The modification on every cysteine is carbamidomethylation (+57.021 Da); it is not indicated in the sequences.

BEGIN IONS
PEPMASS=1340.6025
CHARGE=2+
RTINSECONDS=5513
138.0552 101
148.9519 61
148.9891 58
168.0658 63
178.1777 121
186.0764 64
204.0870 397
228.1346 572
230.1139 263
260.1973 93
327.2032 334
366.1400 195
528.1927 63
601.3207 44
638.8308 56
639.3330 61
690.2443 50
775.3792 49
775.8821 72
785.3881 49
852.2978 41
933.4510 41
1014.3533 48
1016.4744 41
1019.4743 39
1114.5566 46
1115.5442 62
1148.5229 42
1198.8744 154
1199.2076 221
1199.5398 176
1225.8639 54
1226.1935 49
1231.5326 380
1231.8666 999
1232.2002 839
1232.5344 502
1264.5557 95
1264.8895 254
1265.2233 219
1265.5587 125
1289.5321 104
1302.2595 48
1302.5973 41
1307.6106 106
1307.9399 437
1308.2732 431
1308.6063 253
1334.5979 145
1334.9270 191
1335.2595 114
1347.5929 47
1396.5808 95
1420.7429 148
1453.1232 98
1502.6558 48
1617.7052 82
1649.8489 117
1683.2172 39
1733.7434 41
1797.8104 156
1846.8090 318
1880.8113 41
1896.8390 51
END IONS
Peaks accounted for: -
Peptide: not identified
Observed mass: 2679.190 Da

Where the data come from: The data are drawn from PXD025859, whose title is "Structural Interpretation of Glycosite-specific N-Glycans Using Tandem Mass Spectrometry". The study develops StrucGP, an algorithm for interpreting site-specific N-glycan structures on intact glycopeptides from tandem mass spectra. Intact glycopeptides from mouse brain, Drosophila cells and a mixture of four standard glycoproteins were analysed, using different combinations of desalting and enrichment columns and exoglycosidase digestions (sialidase, fucosidase, hexosaminidase, galactosidase) to validate the structure assignments. The sample: organism: Mus musculus; material: brain; treatment: untreated; extract: MAX glycopeptide enrichment. Digestion enzyme: trypsin. Which instrument and fragmentation? Orbitrap Fusion Lumos and HCD.